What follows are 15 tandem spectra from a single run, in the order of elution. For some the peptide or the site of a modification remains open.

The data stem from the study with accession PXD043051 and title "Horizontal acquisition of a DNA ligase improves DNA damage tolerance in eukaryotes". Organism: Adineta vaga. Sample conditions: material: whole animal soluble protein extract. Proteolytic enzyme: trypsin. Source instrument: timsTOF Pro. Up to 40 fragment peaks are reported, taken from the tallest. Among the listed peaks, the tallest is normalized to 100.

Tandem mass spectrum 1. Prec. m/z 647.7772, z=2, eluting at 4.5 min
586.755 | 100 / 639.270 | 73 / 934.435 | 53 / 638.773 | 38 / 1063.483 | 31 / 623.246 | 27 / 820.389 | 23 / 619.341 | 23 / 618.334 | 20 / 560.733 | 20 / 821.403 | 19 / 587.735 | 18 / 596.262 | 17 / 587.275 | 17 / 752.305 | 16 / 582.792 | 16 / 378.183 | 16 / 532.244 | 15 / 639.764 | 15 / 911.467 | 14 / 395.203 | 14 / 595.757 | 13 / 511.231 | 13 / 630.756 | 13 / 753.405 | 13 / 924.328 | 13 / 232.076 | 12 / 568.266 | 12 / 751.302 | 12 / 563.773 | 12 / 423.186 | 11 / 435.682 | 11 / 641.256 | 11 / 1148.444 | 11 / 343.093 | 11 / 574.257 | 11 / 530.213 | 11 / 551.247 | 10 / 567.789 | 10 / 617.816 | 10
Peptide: C(+57.02)AENSDRWEK 98%
Error: -0.7 ppm
Matched intensity: 34%
Fragment annotation:
| m/z | ion |
|---|---|
| 232.076 | b2 |
| 532.244 | y8(2+) |
| 618.334 | y4 |
| 638.773 | parent-H2O(2+) |
| 639.270 | parent-NH3(2+) |
| 820.389 | y6 |
| 934.435 | y7 |
| 1063.483 | y8 |
| 1148.444 | b9 |

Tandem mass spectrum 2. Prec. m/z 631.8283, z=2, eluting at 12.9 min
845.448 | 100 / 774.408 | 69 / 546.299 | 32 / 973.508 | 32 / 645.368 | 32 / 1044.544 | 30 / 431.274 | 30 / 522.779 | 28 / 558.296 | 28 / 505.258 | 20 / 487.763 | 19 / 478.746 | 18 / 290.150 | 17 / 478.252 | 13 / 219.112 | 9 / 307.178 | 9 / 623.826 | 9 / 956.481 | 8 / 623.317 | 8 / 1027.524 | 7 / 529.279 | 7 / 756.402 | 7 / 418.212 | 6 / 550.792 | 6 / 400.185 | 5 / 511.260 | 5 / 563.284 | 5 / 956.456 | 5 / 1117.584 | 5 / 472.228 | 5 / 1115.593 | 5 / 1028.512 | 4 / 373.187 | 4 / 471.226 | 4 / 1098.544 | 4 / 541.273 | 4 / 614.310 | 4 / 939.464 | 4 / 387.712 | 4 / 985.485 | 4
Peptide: FAAQAEVDKQR 99%
Error: +0.4 ppm
Matched intensity: 81%
Fragment annotation:
| m/z | ion |
|---|---|
| 219.112 | b2 |
| 290.150 | b3 |
| 387.712 | y6(2+) |
| 400.185 | int. AQAE |
| 418.212 | b4 |
| 431.274 | y3 |
| 478.252 | y8-H2O(2+) |
| 478.746 | y8-NH3(2+) |
| 522.779 | y9(2+) |
| 529.279 | y4-NH3 |
| 546.299 | y4 |
| 558.296 | y10(2+) |
| 623.317 | parent-NH3(2+) |
| 645.368 | y5 |
| 756.402 | y6-H2O |
| 774.408 | y6 |
| 845.448 | y7 |
| 956.481 | y8-NH3 |
| 973.508 | y8 |
| 1027.524 | y9-NH3 |
| 1044.544 | y9 |
| 1098.544 | y10-NH3 |
| 1115.593 | y10 |

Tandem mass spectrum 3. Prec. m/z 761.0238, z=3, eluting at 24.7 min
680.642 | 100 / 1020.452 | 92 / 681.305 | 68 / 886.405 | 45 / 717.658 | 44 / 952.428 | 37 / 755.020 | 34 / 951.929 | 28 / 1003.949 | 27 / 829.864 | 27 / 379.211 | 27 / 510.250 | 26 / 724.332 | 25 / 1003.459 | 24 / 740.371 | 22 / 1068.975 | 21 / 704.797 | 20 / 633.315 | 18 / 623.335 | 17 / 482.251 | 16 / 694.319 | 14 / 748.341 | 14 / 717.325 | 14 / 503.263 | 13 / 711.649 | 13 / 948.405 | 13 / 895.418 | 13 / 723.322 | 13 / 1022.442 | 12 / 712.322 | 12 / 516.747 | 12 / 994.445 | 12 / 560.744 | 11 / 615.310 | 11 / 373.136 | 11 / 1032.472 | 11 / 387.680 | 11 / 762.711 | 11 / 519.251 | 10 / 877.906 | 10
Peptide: IQHMLHIC(+57.02)SEHFDNKDEK 99%
Error: +3.5 ppm
Matched intensity: 61%
Fragment annotation:
| m/z | ion |
|---|---|
| 379.211 | b3 |
| 510.250 | b4 |
| 516.747 | y8(2+) |
| 519.251 | int. HMLH |
| 615.310 | y5-H2O |
| 623.335 | b5 |
| 633.315 | y5 |
| 680.642 | y16(3+) |
| 704.797 | y11(2+) |
| 748.341 | y6 |
| 755.020 | parent-H2O(3+) |
| 829.864 | y13(2+) |
| 877.906 | y14-NH3(2+) |
| 886.405 | y14(2+) |
| 895.418 | y7 |
| 951.929 | y15(2+) |
| 952.428 | y15(2+) iso1 |
| 994.445 | b16-H2O(2+) |
| 1003.459 | b16(2+) |
| 1020.452 | y16(2+) |
| 1032.472 | y8 |

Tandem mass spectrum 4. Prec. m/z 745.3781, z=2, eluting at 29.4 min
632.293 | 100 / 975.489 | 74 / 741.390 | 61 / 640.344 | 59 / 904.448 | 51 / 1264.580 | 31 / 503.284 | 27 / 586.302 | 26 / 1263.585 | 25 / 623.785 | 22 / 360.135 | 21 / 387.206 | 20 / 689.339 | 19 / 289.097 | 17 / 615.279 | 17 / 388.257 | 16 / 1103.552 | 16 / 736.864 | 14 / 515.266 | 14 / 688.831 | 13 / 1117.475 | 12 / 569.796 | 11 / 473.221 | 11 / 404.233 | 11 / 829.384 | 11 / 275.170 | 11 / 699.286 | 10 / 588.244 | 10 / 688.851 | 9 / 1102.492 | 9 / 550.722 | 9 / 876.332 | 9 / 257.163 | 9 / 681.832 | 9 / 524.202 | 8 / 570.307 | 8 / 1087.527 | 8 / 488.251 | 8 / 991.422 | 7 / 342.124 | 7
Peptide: LLC(+57.02)QAYTHDLQK 99%
Error: +1.4 ppm
Matched intensity: 79%
Fragment annotation:
| m/z | ion |
|---|---|
| 257.163 | y2-H2O |
| 275.170 | y2 |
| 289.097 | int. C(+57.02)Q |
| 360.135 | int. C(+57.02)QA |
| 387.206 | b3 |
| 388.257 | y3 |
| 473.221 | int. LC(+57.02)QA |
| 488.251 | y8(2+) |
| 503.284 | y4 |
| 515.266 | b4 |
| 586.302 | b5 |
| 623.785 | y10-NH3(2+) |
| 632.293 | y10(2+) |
| 640.344 | y5 |
| 688.831 | y11(2+) |
| 736.864 | parent-NH3(2+) |
| 741.390 | y6 |
| 904.448 | y7 |
| 975.489 | y8 |
| 1102.492 | b9 |
| 1103.552 | y9 |
| 1263.585 | y10 |
| 1264.580 | y10 iso1 |

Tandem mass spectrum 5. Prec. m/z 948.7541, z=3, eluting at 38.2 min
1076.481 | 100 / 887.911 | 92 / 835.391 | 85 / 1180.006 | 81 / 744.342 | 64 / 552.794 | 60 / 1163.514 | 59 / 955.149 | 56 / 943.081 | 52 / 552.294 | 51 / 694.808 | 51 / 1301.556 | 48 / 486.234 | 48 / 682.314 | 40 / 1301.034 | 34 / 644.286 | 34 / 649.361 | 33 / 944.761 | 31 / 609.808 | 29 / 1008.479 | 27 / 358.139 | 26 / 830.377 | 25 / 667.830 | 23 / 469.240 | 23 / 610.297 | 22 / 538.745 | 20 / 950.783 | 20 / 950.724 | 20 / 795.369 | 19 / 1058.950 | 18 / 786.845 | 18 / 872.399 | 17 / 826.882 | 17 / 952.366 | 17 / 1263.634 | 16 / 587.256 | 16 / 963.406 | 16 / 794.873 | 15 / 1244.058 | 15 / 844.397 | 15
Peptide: NDQKPEPIDEDDDDDPNKDIYEPK 90%
Error: +5.2 ppm
Matched intensity: 31%
Fragment annotation:
| m/z | ion |
|---|---|
| 358.139 | b3 |
| 486.234 | b4 |
| 552.294 | y9(2+) |
| 552.794 | y9(2+) iso1 |
| 609.808 | y10(2+) |
| 649.361 | y5 |
| 872.399 | y22(3+) |
| 943.081 | parent-NH3(3+) |
| 1180.006 | y20(2+) |
| 1244.058 | y21(2+) |
| 1301.034 | b22(2+) |

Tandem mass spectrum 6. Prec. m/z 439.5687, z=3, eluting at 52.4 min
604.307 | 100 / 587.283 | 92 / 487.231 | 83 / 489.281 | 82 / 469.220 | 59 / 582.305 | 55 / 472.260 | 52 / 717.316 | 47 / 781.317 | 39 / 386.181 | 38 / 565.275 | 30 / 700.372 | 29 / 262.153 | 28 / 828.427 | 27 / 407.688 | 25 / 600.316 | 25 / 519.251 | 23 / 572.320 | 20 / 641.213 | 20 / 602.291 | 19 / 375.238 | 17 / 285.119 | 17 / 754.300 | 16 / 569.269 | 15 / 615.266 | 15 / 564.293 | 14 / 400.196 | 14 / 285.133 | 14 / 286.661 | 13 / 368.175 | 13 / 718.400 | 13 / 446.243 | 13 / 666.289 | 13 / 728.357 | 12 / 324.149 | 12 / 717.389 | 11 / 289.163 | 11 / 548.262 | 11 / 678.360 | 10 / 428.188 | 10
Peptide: TFHTILDNLSR 99%
Error: -3.2 ppm
Matched intensity: 65%
Fragment annotation:
| m/z | ion |
|---|---|
| 262.153 | y2 |
| 285.133 | int. FH |
| 368.175 | b3-H2O |
| 375.238 | y3 |
| 386.181 | b3 |
| 469.220 | b4-H2O |
| 472.260 | y4-NH3 |
| 487.231 | b4 |
| 489.281 | y4 |
| 572.320 | a5 |
| 582.305 | b5-H2O |
| 587.283 | y5-NH3 |
| 600.316 | b5 |
| 604.307 | y5 |
| 700.372 | y6-NH3 |
| 717.389 | y6 |
| 828.427 | b7 |

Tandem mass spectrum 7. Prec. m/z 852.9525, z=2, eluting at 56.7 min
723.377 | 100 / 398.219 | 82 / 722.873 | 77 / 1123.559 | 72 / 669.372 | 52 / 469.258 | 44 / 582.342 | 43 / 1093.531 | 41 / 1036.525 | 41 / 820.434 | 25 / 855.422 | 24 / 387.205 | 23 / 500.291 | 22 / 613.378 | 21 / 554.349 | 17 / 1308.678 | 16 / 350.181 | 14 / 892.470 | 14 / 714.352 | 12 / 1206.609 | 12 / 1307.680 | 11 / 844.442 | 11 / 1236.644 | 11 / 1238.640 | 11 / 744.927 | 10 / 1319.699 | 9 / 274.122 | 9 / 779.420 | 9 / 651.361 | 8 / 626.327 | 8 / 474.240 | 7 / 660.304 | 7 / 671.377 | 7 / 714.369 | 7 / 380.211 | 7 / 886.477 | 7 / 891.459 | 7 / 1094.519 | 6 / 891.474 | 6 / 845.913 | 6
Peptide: FIHALSPNIYC(+57.02)TLR 90%
Error: +5.1 ppm
Matched intensity: 65%
Fragment annotation:
| m/z | ion |
|---|---|
| 380.211 | b3-H2O |
| 398.219 | b3 |
| 469.258 | b4 |
| 554.349 | a5 |
| 582.342 | b5 |
| 651.361 | b6-H2O |
| 669.372 | b6 |
| 722.873 | y12(2+) |
| 723.377 | y12(2+) iso1 |
| 779.420 | y13(2+) |
| 844.442 | parent-NH3(2+) |
| 1036.525 | y8 |
| 1123.559 | y9 |
| 1236.644 | y10 |
| 1307.680 | y11 |
| 1308.678 | y11 iso1 |

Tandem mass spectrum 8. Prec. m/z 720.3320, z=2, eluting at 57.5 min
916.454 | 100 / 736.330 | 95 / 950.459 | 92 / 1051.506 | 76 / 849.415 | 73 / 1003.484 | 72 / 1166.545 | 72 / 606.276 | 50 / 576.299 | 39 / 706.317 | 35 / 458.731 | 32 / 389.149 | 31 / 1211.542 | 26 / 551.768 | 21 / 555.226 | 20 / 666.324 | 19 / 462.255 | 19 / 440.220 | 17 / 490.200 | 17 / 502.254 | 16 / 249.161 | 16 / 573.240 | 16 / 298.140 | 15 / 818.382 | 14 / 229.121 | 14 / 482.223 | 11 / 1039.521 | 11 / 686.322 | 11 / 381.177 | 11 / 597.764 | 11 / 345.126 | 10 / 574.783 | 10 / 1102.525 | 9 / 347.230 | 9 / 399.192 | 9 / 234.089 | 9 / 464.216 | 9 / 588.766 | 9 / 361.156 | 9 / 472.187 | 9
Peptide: DLC(+57.02)TTIC(+57.02)NDLSK 65%; DLC(+57.02)TTLC(+57.02)NDLSK 35%
Leucine and isoleucine cannot be told apart here.
Fragment annotation (best match):
| m/z | ion |
|---|---|
| 229.121 | b2 |
| 347.230 | y3 |
| 361.156 | a3 |
| 389.149 | b3 |
| 462.255 | y4 |
| 472.187 | b4-H2O |
| 490.200 | b4 |
| 573.240 | b5-H2O |
| 576.299 | y5 |
| 597.764 | y10-NH3(2+) |
| 606.276 | y10(2+) |
| 686.322 | b6-H2O |
| 736.330 | y6 |
| 849.415 | y7 |
| 950.459 | y8 |
| 1051.506 | y9 |
| 1211.542 | y10 |

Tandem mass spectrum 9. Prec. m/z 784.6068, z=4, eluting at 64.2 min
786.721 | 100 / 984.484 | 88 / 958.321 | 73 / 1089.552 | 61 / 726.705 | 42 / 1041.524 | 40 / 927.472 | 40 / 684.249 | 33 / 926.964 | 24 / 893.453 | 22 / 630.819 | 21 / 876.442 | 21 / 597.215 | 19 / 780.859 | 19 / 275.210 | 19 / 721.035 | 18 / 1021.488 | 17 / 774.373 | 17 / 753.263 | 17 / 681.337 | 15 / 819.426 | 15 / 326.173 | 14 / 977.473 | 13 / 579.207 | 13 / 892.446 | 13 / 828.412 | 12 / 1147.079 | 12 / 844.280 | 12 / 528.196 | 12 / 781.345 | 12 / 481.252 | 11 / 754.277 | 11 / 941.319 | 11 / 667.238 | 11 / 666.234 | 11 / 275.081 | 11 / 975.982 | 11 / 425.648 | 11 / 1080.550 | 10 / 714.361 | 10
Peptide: MC(+57.02)GFTSC(+57.02)NPLDTNSSFLIENKDDDVKK 90%
Error: -0.4 ppm
Matched intensity: 56%
Fragment annotation:
| m/z | ion |
|---|---|
| 275.081 | int. C(+57.02)N |
| 275.210 | y2 |
| 326.173 | int. PLD |
| 481.252 | y8(2+) |
| 579.207 | b5-H2O |
| 597.215 | b5 |
| 666.234 | b6-H2O |
| 684.249 | b6 |
| 726.705 | y19(3+) |
| 819.426 | y14(2+) |
| 844.280 | b7 |
| 876.442 | y15(2+) |
| 926.964 | y16(2+) |
| 927.472 | y16(2+) iso1 |
| 958.321 | b8 |
| 975.982 | y17-NH3(2+) |
| 984.484 | y17(2+) |
| 1080.550 | y19-H2O(2+) |
| 1089.552 | y19(2+) |

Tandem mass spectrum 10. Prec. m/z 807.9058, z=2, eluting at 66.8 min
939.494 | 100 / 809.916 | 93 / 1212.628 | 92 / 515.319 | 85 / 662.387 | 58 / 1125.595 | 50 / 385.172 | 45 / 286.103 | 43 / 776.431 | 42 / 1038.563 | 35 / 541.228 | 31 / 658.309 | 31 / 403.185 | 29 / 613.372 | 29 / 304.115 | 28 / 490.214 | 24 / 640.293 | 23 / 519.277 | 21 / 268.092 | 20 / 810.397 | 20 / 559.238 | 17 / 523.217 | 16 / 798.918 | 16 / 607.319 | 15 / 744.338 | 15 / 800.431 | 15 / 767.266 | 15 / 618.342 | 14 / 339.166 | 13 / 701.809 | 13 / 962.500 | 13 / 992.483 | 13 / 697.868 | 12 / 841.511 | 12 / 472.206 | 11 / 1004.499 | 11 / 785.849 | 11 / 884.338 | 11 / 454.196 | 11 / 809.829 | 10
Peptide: DSTVSSVYNFPALSK 99%
Error: +2.1 ppm
Matched intensity: 60%
Fragment annotation:
| m/z | ion |
|---|---|
| 286.103 | b3-H2O |
| 304.115 | b3 |
| 385.172 | b4-H2O |
| 403.185 | b4 |
| 472.206 | b5-H2O |
| 490.214 | b5 |
| 515.319 | y5 |
| 559.238 | b6-H2O |
| 658.309 | b7-H2O |
| 662.387 | y6 |
| 697.868 | y13-H2O(2+) |
| 776.431 | y7 |
| 939.494 | y8 |
| 1038.563 | y9 |
| 1125.595 | y10 |
| 1212.628 | y11 |

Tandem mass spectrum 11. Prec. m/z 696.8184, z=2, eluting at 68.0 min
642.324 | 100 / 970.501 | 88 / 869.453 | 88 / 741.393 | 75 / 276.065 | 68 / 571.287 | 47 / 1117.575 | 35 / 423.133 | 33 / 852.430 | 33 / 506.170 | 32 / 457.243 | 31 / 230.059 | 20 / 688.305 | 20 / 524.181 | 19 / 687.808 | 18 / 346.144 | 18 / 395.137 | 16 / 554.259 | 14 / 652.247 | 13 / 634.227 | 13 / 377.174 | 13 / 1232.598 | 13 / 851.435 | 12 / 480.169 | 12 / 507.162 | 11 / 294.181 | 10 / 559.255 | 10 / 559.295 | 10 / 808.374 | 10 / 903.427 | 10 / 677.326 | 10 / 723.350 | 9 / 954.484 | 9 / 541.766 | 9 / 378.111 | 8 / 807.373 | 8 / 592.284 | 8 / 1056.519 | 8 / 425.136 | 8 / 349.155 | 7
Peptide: C(+57.02)DFTQVANYFK 99%
Error: +3.1 ppm
Matched intensity: 77%
Fragment annotation:
| m/z | ion |
|---|---|
| 276.065 | b2 |
| 294.181 | y2 |
| 395.137 | a3 |
| 423.133 | b3 |
| 457.243 | y3 |
| 506.170 | b4-H2O |
| 524.181 | b4 |
| 554.259 | y4-NH3 |
| 571.287 | y4 |
| 634.227 | b5-H2O |
| 642.324 | y5 |
| 687.808 | parent-H2O(2+) |
| 688.305 | parent-NH3(2+) |
| 741.393 | y6 |
| 852.430 | y7-NH3 |
| 869.453 | y7 |
| 970.501 | y8 |
| 1117.575 | y9 |
| 1232.598 | y10 |

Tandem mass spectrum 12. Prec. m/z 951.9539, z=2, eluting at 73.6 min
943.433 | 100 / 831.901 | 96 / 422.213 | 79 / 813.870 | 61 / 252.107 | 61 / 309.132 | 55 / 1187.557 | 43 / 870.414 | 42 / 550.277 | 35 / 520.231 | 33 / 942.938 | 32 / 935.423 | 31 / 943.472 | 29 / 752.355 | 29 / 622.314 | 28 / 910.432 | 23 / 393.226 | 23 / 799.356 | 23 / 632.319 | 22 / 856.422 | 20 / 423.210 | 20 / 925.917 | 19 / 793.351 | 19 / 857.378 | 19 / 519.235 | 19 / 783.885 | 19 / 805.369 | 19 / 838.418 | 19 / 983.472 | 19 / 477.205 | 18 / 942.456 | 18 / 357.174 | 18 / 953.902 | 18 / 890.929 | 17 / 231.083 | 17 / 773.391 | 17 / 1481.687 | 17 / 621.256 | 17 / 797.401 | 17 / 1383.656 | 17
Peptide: NHGIGAAMLEC(+57.02)VEQFAR 90%
Error: +2.9 ppm
Matched intensity: 37%
Fragment annotation:
| m/z | ion |
|---|---|
| 252.107 | b2 |
| 309.132 | b3 |
| 393.226 | y3 |
| 422.213 | b4 |
| 550.277 | b6 |
| 632.319 | y5-H2O |
| 752.355 | b8 |
| 942.938 | parent-H2O(2+) |
| 943.433 | parent-NH3(2+) |
| 1481.687 | y13 |

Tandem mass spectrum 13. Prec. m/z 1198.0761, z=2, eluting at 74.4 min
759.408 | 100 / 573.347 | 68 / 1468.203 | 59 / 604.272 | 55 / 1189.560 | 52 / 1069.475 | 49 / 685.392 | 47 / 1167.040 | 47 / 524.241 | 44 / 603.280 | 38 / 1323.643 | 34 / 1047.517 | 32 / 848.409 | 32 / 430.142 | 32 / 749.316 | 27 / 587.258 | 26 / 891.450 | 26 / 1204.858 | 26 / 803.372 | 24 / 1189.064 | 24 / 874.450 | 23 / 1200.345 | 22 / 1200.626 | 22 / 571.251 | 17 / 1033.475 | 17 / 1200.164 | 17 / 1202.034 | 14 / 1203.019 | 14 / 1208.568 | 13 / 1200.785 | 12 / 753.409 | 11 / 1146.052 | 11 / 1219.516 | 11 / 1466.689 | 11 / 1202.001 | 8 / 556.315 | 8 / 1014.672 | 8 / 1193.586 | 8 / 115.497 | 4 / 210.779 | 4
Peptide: GNMTSIPVELC(+57.02)ATFDADEIRR 90%
Error: +2.9 ppm
Matched intensity: 34%
Fragment annotation:
| m/z | ion |
|---|---|
| 556.315 | y4-NH3 |
| 573.347 | y4 |
| 587.258 | b6-NH3 |
| 604.272 | b6 |
| 759.408 | y6 |
| 874.450 | y7 |
| 1189.064 | parent-H2O(2+) |
| 1189.560 | parent-NH3(2+) |
| 1193.586 | y10 |
| 1466.689 | y12 |

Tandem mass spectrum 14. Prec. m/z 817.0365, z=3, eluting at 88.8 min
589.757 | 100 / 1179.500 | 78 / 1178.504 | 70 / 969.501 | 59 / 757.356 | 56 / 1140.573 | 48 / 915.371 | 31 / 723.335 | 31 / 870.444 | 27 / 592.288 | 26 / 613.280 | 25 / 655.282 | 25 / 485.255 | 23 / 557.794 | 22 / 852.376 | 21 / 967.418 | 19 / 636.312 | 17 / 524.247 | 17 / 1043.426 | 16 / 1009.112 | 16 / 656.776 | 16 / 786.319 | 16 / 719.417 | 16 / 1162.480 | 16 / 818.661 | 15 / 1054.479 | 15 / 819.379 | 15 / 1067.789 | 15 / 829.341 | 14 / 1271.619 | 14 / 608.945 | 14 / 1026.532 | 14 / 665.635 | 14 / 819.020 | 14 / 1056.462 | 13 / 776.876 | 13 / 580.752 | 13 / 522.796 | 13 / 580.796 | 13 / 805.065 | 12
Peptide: LDFIDH(+15.99)IVGNMPDNEMENTTK 90%
Error: -2.5 ppm
Matched intensity: 61%
Fragment annotation:
| m/z | ion |
|---|---|
| 485.255 | b8(2+) |
| 580.752 | y10-H2O(2+) |
| 589.757 | y10(2+) |
| 592.288 | y5 |
| 636.312 | b11(2+) |
| 655.282 | y11(2+) |
| 723.335 | y6 |
| 757.356 | b6 |
| 852.376 | y7 |
| 870.444 | b7 |
| 969.501 | b8 |
| 1026.532 | b9 |
| 1140.573 | b10 |
| 1178.504 | y10 |
| 1179.500 | y10 iso1 |
| 1271.619 | b11 |

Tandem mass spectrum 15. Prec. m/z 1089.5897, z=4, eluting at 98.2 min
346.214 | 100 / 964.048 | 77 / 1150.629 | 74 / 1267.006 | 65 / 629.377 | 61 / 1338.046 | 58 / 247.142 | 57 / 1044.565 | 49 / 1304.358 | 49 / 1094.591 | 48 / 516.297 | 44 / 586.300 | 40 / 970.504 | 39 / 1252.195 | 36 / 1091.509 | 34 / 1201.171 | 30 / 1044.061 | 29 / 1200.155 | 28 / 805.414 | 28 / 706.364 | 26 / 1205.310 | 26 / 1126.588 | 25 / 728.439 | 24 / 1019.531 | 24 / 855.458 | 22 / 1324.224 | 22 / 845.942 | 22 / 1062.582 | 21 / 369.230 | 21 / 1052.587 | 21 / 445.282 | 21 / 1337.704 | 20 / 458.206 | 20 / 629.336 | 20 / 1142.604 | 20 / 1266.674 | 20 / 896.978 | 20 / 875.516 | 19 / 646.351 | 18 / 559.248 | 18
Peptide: FVVVNSVSVDHLDPSIFTVLTC(+57.02)PSLKPGTAIADFVIFPPR 90%
Error: +5.1 ppm
Matched intensity: 55%
Fragment annotation:
| m/z | ion |
|---|---|
| 247.142 | b2 |
| 346.214 | b3 |
| 369.230 | y3 |
| 445.282 | b4 |
| 458.206 | int. C(+57.02)PSL |
| 516.297 | y4 |
| 629.336 | b6-NH3 |
| 629.377 | y5 |
| 646.351 | b6 |
| 706.364 | b13(2+) |
| 728.439 | y6 |
| 845.942 | b16-H2O(2+) |
| 875.516 | y7 |
| 970.504 | b18-NH3(2+) |
| 1019.531 | b19-H2O(2+) |
| 1044.565 | y9-NH3 |
| 1126.588 | b21-H2O(2+) |
| 1150.629 | y21(2+) |
| 1200.155 | y22(2+) |
| 1304.358 | y36(3+) |
| 1324.224 | y24(2+) |